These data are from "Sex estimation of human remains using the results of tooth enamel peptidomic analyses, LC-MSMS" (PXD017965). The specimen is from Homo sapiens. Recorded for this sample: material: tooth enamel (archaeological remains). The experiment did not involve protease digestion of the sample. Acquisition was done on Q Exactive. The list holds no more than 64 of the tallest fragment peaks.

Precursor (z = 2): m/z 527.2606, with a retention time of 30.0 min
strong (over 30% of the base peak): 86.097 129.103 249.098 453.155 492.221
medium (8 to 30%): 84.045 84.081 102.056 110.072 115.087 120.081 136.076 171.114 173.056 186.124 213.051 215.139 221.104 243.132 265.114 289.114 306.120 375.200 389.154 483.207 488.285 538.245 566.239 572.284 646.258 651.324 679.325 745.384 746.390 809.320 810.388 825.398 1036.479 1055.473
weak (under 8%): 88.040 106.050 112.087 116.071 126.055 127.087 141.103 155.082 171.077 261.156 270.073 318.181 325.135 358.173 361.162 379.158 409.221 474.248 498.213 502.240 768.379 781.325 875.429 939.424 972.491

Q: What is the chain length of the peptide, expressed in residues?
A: It has 10 residues.

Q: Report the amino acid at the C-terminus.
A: N = asparagine.

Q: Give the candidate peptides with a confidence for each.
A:
1) (pyro)-QHGM(ox)ILGKGN | very strong

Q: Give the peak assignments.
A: y3 318.18; y4 375.20; y5 488.29; b2 249.10; b3 306.12; b4 453.16; b5 566.24; b6 679.33; y2-NH3 173.06; y4-NH3 358.17; b4-CH4SO 389.15; b5-CH4SO 502.24; a1 84.05; a2 221.10; a5 538.25; imm K-NH3 84.08; imm L/I 86.10; imm H 110.07

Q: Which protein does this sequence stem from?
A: Dentin sialophosphoprotein (DSPP, Q9NZW4), residues 404 to 413.

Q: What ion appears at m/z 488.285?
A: m/z 488.285 corresponds to y5, i.e. the last 5 residues (LGKGN), charge 1+.

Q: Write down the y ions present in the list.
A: y3, y4 and y5.

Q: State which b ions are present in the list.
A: b2, b3, b4, b5 and b6.